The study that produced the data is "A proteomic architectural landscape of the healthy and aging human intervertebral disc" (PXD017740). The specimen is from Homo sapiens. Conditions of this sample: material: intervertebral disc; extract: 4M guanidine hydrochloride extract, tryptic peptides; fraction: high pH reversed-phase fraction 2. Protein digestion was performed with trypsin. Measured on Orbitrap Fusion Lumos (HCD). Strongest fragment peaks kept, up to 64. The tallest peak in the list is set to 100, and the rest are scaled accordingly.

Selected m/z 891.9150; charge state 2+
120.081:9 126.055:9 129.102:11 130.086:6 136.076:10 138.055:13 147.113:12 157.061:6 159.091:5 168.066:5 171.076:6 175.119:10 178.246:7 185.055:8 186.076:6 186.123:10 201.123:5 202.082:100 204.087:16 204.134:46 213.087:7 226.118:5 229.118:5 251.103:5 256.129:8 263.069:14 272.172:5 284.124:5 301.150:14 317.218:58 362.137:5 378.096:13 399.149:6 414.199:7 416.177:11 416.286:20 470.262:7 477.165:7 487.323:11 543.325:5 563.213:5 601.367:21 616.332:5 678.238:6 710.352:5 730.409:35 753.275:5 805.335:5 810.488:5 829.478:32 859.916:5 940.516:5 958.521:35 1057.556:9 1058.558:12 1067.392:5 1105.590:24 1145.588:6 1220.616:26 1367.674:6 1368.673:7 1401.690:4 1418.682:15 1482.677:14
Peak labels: y1 at 147.113, y2 at 204.134, y3 at 317.218, y4 at 416.286, y5 at 487.323, y6 at 601.367, y7 at 730.409, y8 at 829.478, y9 at 958.521, y10 at 1105.590, y11 at 1220.616, y13 at 1482.677, b2 at 202.082, b3 at 301.150, b4 at 416.177, b5 at 563.213, b6 at 678.238, y1-H2O at 129.102, y1-NH3 at 130.086, y2-H2O at 186.123, y9-H2O at 940.516, y13-CH4SO at 1418.682, b2-NH3 at 185.055, b3-NH3 at 284.124, b4-NH3 at 399.149, precursor-CH4SO^2+ at 859.916, internal-EV-CO at 201.123, internal-EV at 229.118, internal-DM[Oxidation] at 263.069, internal-VDM[Oxidation] at 362.137, internal-DM[Oxidation]D at 378.096, internal-VENA at 414.199, internal-VDM[Oxidation]D at 477.165, imm. F at 120.081
Best hit: SNVDM[Oxidation]DFEVENAVLGK
Probability: 99%
Mods: oxidation on M5
Elemental formula: C75H119N19O29S
Error: +0.7 ppm
Intensity explained: 74%
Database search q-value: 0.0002
Measured neutral mass: 1781.815 Da
Order not fixed by the main ion series: S1-N2